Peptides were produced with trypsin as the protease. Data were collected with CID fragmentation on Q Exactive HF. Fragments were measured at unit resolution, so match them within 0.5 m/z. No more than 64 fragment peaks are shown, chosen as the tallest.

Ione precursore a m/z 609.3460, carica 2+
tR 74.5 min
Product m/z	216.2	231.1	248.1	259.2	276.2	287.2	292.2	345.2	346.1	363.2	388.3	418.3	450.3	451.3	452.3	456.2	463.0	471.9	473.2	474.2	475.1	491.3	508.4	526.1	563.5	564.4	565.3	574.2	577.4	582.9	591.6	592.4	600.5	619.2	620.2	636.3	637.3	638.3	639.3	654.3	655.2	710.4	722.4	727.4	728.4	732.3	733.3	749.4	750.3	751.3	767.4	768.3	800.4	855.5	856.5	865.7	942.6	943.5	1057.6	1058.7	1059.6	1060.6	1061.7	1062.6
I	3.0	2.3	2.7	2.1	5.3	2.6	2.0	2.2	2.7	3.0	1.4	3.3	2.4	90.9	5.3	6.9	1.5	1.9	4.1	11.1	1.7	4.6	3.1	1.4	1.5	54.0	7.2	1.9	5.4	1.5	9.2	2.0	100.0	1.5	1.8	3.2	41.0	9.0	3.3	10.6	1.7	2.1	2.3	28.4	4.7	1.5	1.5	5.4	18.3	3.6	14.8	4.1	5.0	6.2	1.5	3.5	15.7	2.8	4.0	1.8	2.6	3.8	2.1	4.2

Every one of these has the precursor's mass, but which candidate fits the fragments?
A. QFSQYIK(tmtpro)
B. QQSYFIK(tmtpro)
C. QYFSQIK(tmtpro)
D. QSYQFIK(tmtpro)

A (QFSQYIK(tmtpro)).

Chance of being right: 98%
Fragment matches:
248.1	a2
259.2	b2-NH3
276.2	b2
345.2	b3-H2O
346.1	b3-NH3
363.2	b3
451.3	y1
452.3	y1 13C
473.2	b4-H2O
474.2	b4-NH3
475.1	b4-NH3 13C
491.3	b4
564.4	y2
565.3	y2 13C
600.5	precursor-H2O 2+
636.3	b5-H2O
637.3	b5-NH3
638.3	b5-NH3 13C
654.3	b5
655.2	b5 13C
710.4	y3-NH3
727.4	y3
728.4	y3 13C
749.4	b6-H2O
750.3	b6-NH3
751.3	b6-NH3 13C
767.4	b6
768.3	b6 13C
855.5	y4
856.5	y4 13C
942.6	y5
943.5	y5 13C